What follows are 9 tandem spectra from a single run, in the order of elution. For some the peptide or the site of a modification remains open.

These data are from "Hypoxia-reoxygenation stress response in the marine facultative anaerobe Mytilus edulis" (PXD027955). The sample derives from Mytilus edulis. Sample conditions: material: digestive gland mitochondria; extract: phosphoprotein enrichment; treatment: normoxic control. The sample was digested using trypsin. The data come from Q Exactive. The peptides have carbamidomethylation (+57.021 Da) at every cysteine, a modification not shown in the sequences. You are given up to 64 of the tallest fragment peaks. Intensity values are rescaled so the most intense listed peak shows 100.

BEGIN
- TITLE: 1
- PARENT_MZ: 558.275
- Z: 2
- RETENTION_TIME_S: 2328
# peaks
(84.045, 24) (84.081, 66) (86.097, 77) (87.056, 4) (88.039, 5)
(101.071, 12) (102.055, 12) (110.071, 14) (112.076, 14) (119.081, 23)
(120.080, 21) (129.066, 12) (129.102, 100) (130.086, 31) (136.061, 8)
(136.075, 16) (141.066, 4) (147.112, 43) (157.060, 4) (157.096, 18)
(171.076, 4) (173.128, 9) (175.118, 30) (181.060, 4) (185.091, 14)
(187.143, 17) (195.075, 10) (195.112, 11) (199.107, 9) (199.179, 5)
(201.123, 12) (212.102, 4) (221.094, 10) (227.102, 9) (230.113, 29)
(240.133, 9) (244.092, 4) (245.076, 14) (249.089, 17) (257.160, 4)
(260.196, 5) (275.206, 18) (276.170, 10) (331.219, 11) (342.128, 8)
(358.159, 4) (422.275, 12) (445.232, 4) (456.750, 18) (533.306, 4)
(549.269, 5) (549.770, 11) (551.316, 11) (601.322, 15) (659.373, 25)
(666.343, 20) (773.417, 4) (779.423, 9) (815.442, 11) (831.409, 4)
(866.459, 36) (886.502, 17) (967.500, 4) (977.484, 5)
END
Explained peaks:
| m/z | ion |
|---|---|
| 147.112 | y1 +K |
| 275.206 | y2 +K |
| 422.275 | y3 +F |
| 551.316 | y4 +E |
| 666.343 | y5 +D |
| 779.423 | y6 +L |
| 866.459 | y7 +S |
| 967.500 | y8 +T |
| 249.089 | b2 +M(ox)T |
| 129.102 | y1-H2O |
| 130.086 | y1-NH3 |
| 533.306 | y4-H2O |
| 185.091 | b2-CH4SO |
| 221.094 | a2 |
| 358.159 | LDE internal |
| 84.045 | imm. E-H2O |
| 84.081 | imm. K-NH3 |
| 86.097 | imm. L/I |
| 88.039 | imm. D |
| 102.055 | imm. E |
| 120.080 | imm. F |
Proposed sequence: M(ox)TSLDEFKK via the M+1 peak
P(correct): 99%
Lower-ranked matches: none in contention
Matched intensity: 54%
Bond coverage: 8 of 8
Organism: Mytilus edulis
Neutral mass: 1114.535 Da (M+1 peak)
Order taken from the database: none

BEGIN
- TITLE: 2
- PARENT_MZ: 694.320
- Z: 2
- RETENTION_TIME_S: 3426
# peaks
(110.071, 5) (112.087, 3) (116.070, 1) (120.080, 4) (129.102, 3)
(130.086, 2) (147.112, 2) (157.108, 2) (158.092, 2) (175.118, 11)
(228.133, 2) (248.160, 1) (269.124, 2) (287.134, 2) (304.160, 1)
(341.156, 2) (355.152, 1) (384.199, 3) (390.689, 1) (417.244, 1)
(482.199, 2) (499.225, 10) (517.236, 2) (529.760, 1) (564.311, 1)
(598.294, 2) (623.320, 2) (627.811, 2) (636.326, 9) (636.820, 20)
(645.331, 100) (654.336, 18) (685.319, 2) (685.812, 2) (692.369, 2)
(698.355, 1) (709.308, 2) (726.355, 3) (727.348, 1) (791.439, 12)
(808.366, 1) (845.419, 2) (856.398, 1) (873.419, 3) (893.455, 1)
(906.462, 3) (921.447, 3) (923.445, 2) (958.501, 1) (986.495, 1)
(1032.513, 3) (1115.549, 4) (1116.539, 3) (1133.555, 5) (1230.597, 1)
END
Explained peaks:
| m/z | ion |
|---|---|
| 175.118 | y1 +R |
| 304.160 | y2 +E |
| 417.244 | y3 +I |
| 564.311 | y4 +F |
| 692.369 | y5 +Q |
| 791.439 | y6 +V |
| 906.462 | y7 +D |
| 157.108 | y1-H2O |
| 158.092 | y1-NH3 |
| 287.134 | y2-NH3 |
| 1032.513 | y9-H2O |
| 1133.555 | y10-H3PO4 |
| 384.199 | b4-H3PO4 |
| 499.225 | b5-H3PO4 |
| 598.294 | b6-H3PO4 |
| 726.355 | b7-H3PO4 |
| 873.419 | b8-H3PO4 |
| 986.495 | b9-H3PO4 |
| 1115.549 | b10-H3PO4 |
| 645.331 | precursor-H3PO4 2+ |
| 685.319 | precursor-H2O 2+ |
| 228.133 | VQ internal |
| 112.087 | imm. R-NH3 |
| 120.080 | imm. F |
Proposed sequence: RT(ph)GSDVQFIER
P(correct): 55%
Lower-ranked matches: RTGS(ph)DVQFIER - 40%
The site of the modification is ambiguous.
Organism: Mytilus edulis
Neutral mass: 1386.625 Da

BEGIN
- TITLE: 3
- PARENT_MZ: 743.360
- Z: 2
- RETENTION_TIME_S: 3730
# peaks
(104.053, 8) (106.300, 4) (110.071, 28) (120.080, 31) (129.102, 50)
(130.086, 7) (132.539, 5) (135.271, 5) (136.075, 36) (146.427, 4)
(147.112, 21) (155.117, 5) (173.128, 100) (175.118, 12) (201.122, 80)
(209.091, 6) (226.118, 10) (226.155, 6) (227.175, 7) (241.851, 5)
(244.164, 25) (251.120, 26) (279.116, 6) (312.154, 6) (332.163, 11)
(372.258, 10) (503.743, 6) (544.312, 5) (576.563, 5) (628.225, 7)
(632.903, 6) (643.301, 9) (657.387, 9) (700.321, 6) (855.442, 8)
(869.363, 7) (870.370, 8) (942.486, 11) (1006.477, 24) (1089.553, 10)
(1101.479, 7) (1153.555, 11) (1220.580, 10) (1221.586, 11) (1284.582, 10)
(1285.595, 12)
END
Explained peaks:
| m/z | ion |
|---|---|
| 147.112 | y1 +K |
| 244.164 | y2 +P |
| 372.258 | y3 +K |
| 544.312 | y5 +GD |
| 657.387 | y6 +L |
| 1006.477 | y9 +SM(ox)D |
| 503.743 | y9 2+ |
| 1153.555 | y10 +F |
| 1284.582 | y11 +M |
| 201.122 | b2 +TV |
| 332.163 | b3 +M |
| 129.102 | y1-H2O |
| 130.086 | y1-NH3 |
| 226.155 | y2-H2O |
| 942.486 | y9-CH4SO |
| 1089.553 | y10-CH4SO |
| 173.128 | a2 |
| 251.120 | MF-CO internal |
| 279.116 | MF internal |
| 104.053 | imm. M |
| 120.080 | imm. F |
| 1285.595 | y11 M+1 |
Proposed sequence: TVMFSM(ox)DLGDKPK via the M+1 peak
P(correct): 99%
Lower-ranked matches: none in contention
Matched intensity: 69%
Bond coverage: 8 of 12
Organism: Mytilus edulis
Neutral mass: 1484.705 Da (M+1 peak)
Order taken from the database: T1-V2, S5-D7, G9-D10

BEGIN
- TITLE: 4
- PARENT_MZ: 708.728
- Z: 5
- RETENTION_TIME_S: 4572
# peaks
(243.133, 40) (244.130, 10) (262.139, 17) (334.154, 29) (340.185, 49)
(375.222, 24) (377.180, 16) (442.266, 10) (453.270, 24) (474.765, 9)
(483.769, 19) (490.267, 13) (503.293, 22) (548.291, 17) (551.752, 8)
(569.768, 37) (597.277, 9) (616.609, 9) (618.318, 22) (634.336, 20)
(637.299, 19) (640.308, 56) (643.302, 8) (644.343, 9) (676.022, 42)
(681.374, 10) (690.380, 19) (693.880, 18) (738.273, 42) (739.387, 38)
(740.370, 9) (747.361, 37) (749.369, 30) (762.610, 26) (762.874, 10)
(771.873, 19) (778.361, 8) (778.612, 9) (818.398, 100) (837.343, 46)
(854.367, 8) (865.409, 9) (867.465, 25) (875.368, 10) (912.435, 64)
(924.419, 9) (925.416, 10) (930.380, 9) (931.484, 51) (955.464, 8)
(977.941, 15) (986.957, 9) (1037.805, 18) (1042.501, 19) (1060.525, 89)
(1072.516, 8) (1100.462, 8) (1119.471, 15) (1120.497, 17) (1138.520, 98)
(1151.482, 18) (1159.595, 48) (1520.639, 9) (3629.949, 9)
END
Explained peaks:
| m/z | ion |
|---|---|
| 634.336 | y5 |
| 749.369 | y6 +D |
| 912.435 | y7 +Y |
| 1138.520 | y9 +PE |
| 569.768 | y9 2+ |
| 930.380 | y15 2+ |
| 1151.482 | y19 2+ |
| 924.419 | y23 3+ |
| 243.133 | b2 +IE |
| 1120.497 | y9-H2O |
| 340.185 | PEL internal |
| 453.270 | PELI internal |
Proposed sequence: IEGEPELILDKPSEEKDEDSM(ox)PEYDEETKK via the M+1 peak
P(correct): 90%
Lower-ranked matches: none in contention
Matched intensity: 27%
Bond coverage: 8 of 29
Organism: Mytilus edulis
Neutral mass: 3538.604 Da (M+1 peak)
Order taken from the database: I1-E2, G3-L7, I8-K11, P12-E15, K16-M21, P22-E23, E26-K30

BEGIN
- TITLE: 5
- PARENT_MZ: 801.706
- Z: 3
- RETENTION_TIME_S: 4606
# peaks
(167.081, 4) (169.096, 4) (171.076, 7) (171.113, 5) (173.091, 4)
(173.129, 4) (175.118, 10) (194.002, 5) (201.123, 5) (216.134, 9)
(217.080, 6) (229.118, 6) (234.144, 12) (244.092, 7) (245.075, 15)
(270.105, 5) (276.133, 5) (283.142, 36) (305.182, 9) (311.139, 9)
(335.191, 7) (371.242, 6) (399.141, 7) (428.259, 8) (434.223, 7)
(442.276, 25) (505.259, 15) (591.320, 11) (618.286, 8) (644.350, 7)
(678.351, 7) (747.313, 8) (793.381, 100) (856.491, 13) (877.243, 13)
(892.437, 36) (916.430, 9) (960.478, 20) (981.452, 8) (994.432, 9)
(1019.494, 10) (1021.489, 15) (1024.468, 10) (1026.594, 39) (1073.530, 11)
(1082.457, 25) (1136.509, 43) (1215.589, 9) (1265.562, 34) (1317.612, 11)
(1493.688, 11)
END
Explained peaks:
| m/z | ion |
|---|---|
| 234.144 | y2 +SK |
| 305.182 | y3 +A |
| 434.223 | y4 +E |
| 505.259 | y5 +A |
| 1024.468 | y9 |
| 371.242 | b3 +RLT |
| 428.259 | b4 +G |
| 591.320 | b5 +Y |
| 678.351 | b6 +S |
| 793.381 | b7 +D |
| 892.437 | b8 +V |
| 1021.489 | b9 +E |
| 1136.509 | b10 +D |
| 1265.562 | b11 +E |
| 1493.688 | b13 +LD |
| 216.134 | y2-H2O |
| 1317.612 | y12-CH4SO |
| 747.313 | y13-NH3 2+ |
| 201.123 | VE-CO internal |
| 217.080 | ED-CO internal |
| 229.118 | VE internal |
| 245.075 | ED internal |
Proposed sequence: RLTGYSDVEDELDEM(ox)KAEASK via the M+1 peak
P(correct): 99%
Lower-ranked matches: none in contention
Matched intensity: 54%
Bond coverage: 15 of 20
Organism: Mytilus edulis
Neutral mass: 2402.096 Da (M+1 peak)
Order taken from the database: R1-T3, E14-K16, S20-K21

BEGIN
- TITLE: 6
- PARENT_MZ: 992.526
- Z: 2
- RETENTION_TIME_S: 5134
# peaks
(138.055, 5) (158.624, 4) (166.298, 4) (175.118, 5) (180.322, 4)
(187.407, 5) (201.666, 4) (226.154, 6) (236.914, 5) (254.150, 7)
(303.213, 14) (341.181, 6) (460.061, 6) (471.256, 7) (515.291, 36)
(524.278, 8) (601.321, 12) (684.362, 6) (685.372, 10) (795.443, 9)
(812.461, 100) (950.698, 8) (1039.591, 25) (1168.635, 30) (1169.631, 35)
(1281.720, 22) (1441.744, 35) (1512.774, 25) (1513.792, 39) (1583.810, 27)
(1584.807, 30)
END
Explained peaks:
| m/z | ion |
|---|---|
| 303.213 | y2 +RK |
| 515.291 | y4 +PD |
| 812.461 | y7 +PSL |
| 1039.591 | y9 +NL |
| 1168.635 | y10 +E |
| 1281.720 | y11 +L |
| 1441.744 | y12 +C |
| 1512.774 | y13 +A |
| 1583.810 | y14 +A |
| 471.256 | b5 |
| 795.443 | y7-NH3 |
| 254.150 | b3-H2O |
| 524.278 | b6-H2O |
| 1169.631 | y10 M+1 |
| 1584.807 | y14 M+1 |
Proposed sequence: ASIQAACLENLPSLPDRK via the M+1 peak
P(correct): 99%
Lower-ranked matches: none in contention
Matched intensity: 76%
Bond coverage: 9 of 17
Neutral mass: 1983.037 Da (M+1 peak)
Order taken from the database: A1-Q4, N10-L11, P12-L14, P15-D16, R17-K18

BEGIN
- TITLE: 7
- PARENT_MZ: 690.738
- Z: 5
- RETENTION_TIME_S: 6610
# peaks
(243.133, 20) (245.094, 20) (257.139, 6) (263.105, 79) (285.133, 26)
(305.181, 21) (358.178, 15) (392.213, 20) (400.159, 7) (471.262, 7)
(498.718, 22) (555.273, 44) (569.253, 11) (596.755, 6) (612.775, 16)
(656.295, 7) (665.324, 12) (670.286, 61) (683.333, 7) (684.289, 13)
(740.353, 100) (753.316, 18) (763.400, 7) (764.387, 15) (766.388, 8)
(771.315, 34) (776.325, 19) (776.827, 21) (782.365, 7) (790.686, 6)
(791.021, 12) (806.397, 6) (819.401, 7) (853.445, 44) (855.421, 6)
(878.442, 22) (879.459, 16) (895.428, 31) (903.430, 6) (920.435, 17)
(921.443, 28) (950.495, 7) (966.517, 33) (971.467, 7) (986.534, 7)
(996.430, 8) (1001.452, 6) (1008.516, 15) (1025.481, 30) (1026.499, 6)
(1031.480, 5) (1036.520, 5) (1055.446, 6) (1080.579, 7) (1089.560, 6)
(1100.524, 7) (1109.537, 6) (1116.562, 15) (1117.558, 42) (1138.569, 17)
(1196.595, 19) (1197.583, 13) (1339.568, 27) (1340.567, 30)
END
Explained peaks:
| m/z | ion |
|---|---|
| 305.181 | y3 +TGK |
| 392.213 | y4 +S |
| 555.273 | y5 +Y |
| 683.333 | y6 +Q |
| 740.353 | y7 +G |
| 853.445 | y8 +I |
| 966.517 | y9 +L |
| 285.133 | b2 +FH |
| 400.159 | b3 +D |
| 684.289 | b5 +FH |
| 771.315 | b6 +S |
| 996.430 | b8 +PQ |
| 498.718 | b8 2+ |
| 612.775 | b10 2+ +LD |
| 1339.568 | b11 +D |
| 670.286 | b11 2+ |
| 776.325 | b13 2+ +PD |
| 790.686 | b20 3+ |
| 665.324 | y6-H2O |
| 753.316 | b6-H2O |
| 257.139 | a2 |
| 656.295 | a5 |
| 245.094 | PM(ox) internal |
| 358.178 | PM(ox)I internal |
| 471.262 | PM(ox)IL internal |
| 569.253 | PQLDD internal |
| 776.827 | b13 2+ M+1 |
| 791.021 | b20 3+ M+1 |
| 1340.567 | b11 M+1 |
Proposed sequence: FHDFHSPQLDDPDFDAKPM(ox)ILLIGQYSTGK via the M+1 peak
P(correct): 98%
Lower-ranked matches: none in contention
Matched intensity: 57%
Bond coverage: 16 of 29
Organism: Mytilus edulis
Neutral mass: 3448.654 Da (M+1 peak)
Order taken from the database: F1-H2, F4-H5, P7-Q8, L9-D10, P12-D13, F14-I20, T28-K30

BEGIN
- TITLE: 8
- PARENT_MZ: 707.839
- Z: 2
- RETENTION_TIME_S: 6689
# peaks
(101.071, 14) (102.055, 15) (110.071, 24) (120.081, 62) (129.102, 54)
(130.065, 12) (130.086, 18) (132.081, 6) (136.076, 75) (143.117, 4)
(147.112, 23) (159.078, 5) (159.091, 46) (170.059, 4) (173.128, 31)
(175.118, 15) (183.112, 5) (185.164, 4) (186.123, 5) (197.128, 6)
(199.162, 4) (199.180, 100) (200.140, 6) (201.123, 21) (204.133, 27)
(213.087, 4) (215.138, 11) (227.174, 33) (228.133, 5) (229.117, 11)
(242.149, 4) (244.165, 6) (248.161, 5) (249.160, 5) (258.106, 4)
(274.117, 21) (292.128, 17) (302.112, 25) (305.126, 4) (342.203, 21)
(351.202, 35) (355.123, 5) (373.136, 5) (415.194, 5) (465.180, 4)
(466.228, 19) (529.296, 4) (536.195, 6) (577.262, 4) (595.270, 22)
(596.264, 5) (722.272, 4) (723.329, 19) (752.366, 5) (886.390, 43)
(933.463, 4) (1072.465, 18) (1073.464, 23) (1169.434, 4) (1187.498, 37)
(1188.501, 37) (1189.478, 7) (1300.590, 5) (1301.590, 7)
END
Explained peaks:
| m/z | ion |
|---|---|
| 147.112 | y1 +K |
| 204.133 | y2 +G |
| 351.202 | y3 +F |
| 466.228 | y4 +D |
| 595.270 | y5 +E |
| 723.329 | y6 +Q |
| 886.390 | y7 +Y |
| 1072.465 | y8 +W |
| 1187.498 | y9 +D |
| 1300.590 | y10 +L |
| 227.174 | b2 +IL |
| 342.203 | b3 +D |
| 129.102 | y1-H2O |
| 130.086 | y1-NH3 |
| 186.123 | y2-H2O |
| 577.262 | y5-H2O |
| 199.180 | a2 |
| 201.123 | LD-CO internal |
| 229.117 | LD internal |
| 258.106 | QE internal |
| 274.117 | DW-CO internal |
| 292.128 | YQ internal |
| 302.112 | DW internal |
| 355.123 | QED-H2O internal |
| 373.136 | QED internal |
| 415.194 | LDW internal |
| 536.195 | YQED internal |
| 101.071 | imm. Q |
| 102.055 | imm. E |
| 120.081 | imm. F |
| 136.076 | imm. Y |
| 159.091 | imm. W |
| 1073.464 | y8 M+1 |
| 1188.501 | y9 M+1 |
| 1301.590 | y10 M+1 |
Proposed sequence: ILDWYQEDFGK via the M+1 peak
P(correct): 99%
Lower-ranked matches: none in contention
Matched intensity: 81%
Bond coverage: 10 of 10
Organism: Mytilus edulis
Neutral mass: 1413.663 Da (M+1 peak)
Order taken from the database: none

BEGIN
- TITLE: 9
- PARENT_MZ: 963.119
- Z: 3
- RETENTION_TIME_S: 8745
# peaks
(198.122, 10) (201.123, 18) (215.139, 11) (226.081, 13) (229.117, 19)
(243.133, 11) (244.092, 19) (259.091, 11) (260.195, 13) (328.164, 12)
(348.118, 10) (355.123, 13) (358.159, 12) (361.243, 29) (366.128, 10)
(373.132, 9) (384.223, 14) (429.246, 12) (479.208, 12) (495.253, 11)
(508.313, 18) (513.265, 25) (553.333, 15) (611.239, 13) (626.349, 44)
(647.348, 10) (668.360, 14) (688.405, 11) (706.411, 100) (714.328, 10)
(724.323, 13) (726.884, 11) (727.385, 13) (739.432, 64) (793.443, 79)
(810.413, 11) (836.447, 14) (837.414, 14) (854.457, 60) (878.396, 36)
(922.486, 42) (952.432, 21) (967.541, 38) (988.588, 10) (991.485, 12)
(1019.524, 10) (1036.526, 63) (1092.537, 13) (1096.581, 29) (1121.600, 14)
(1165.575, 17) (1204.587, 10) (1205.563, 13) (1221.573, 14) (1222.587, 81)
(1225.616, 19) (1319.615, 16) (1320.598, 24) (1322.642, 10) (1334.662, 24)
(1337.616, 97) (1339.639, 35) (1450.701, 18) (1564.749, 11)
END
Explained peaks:
| m/z | ion |
|---|---|
| 260.195 | y2 +LK |
| 361.243 | y3 +T |
| 508.313 | y4 +F |
| 706.411 | y6 +PT |
| 793.443 | y7 +S |
| 922.486 | y8 +E |
| 1036.526 | y9 +N |
| 1165.575 | y10 +E |
| 1222.587 | y11 +G |
| 1337.616 | y12 +D |
| 1450.701 | y13 +L |
| 1564.749 | y14 +N |
| 611.239 | b5 |
| 724.323 | b6 +L |
| 837.414 | b7 +L |
| 952.432 | b8 +D |
| 688.405 | y6-H2O |
| 1204.587 | y11-H2O |
| 1205.563 | y11-NH3 |
| 1319.615 | y12-H2O |
| 1320.598 | y12-NH3 |
| 384.223 | b4-H3PO4 |
| 513.265 | b5-H3PO4 |
| 626.349 | b6-H3PO4 |
| 739.432 | b7-H3PO4 |
| 854.457 | b8-H3PO4 |
| 967.541 | b9-H3PO4 |
| 1096.581 | b10-H3PO4 |
| 1225.616 | b11-H3PO4 |
| 726.884 | b13-H3PO4 2+ |
| 201.123 | LD-CO internal |
| 215.139 | TL internal |
| 226.081 | EN-H2O internal |
| 229.117 | LD internal |
| 243.133 | EL internal |
| 244.092 | EN internal |
| 259.091 | EE internal |
| 355.123 | EEN-H2O internal |
| 358.159 | DLE internal |
| 373.132 | EEN internal |
| 727.385 | b13-H3PO4 2+ M+1 |
Proposed sequence: SVS(ph)KELLDLEENLDGENESPTFTLK
P(correct): 70%
Lower-ranked matches: S(ph)VSKELLDLEENLDGENESPTFTLK - 30%
The site of the modification is ambiguous.
Organism: Mytilus edulis
Neutral mass: 2886.335 Da